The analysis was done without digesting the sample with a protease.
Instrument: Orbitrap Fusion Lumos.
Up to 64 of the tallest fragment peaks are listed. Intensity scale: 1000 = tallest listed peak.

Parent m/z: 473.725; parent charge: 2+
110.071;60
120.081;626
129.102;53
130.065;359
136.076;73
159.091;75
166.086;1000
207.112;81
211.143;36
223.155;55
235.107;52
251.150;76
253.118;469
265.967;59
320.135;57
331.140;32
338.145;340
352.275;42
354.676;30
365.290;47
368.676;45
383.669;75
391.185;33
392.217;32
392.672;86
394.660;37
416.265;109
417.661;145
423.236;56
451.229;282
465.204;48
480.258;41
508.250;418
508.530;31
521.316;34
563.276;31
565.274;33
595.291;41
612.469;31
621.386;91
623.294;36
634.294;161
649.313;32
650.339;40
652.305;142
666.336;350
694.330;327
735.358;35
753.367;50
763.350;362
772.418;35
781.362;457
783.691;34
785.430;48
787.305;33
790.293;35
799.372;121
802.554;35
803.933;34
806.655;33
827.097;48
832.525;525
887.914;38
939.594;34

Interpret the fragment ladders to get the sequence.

Precursor (2+) at m/z 473.725: neutral mass 945.435 Da.

b series, read from the N-terminus, beginning at a proton (1.007):
b? 338.145: +337.138 = a gap, left open
b? 451.229: +113.084 = L/I
b? 508.250: +57.021 = G
b? 694.330: +186.080 = W
b? 781.362: +87.032 = S
Remainder from the last b ion to MH+ minus water: 147.07 = F

What the steps support is <gap 337.138>LGWSF; they leave the rest open. I and L are not distinguished.

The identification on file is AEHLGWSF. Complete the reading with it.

337.138 Da is AEH, whose residues add up to 337.139.
Calculated mass 945.434 Da; observed 945.435 Da.

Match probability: 0.99
Fragment ions: 166.086 y1+ +F, 253.118 y2+ +S, 338.145 b3+ +AEH, 451.229 b4+ +L, 508.250 b5+ +G, 694.330 b6+ +W, 781.362 b7+ +S, 391.185 b7++, 235.107 y2-H2O+, 320.135 b3-H2O+, 763.350 b7-H2O+, 423.236 a4+, 480.258 a5+, 666.336 a6+, 753.367 a7+, 223.155 internal-HL-CO, 251.150 internal-HL, 331.140 internal-GWS, 110.071 imm H, 120.081 imm F, 159.091 imm W